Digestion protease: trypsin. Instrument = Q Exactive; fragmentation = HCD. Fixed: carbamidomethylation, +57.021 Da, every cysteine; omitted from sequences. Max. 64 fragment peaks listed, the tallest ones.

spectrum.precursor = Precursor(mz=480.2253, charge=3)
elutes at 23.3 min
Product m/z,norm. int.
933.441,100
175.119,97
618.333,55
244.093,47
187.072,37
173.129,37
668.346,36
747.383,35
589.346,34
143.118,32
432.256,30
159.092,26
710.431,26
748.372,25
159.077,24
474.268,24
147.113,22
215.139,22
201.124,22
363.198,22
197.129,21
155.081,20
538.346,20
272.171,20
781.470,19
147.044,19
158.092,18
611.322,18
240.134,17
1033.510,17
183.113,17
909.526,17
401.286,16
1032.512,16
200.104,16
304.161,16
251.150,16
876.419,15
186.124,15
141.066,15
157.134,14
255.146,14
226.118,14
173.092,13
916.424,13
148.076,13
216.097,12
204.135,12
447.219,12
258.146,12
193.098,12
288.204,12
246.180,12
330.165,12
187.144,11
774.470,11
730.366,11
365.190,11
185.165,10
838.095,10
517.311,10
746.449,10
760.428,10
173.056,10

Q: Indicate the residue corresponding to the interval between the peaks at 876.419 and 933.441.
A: Gap of 57.022 observed, consistent with residue mass 57.021 for glycine (G).

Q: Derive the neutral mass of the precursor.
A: Taking the proton mass 1.00728 off the m/z and then multiplying by 3 gives 1437.654 Da.

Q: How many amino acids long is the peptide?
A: Number of residues: 12.

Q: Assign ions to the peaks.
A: y1 +R = 175.119 | y2 +E = 304.161 | y3 +K = 432.256 | y4 +W = 618.333 | y5 +E = 747.383 | y6 +E = 876.419 | y7 +G = 933.441 | y8 +V = 1032.512 | y1-NH3 = 158.092 | y5-H2O++ = 365.190 | y7-NH3 = 916.424 | a2 = 193.098 | internal GGE = 244.093 | imm W = 159.092 | y8 isotope = 1033.510

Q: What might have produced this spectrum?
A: YGGEVGEEWKER
Certainty: high, 99%
Other candidates: none close

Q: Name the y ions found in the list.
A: y1, y2, y3, y4, y5, y6, y7 and y8.

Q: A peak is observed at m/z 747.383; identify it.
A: Identity of m/z 747.383: y5 - the last 5 residues (EWKER), charge 1+.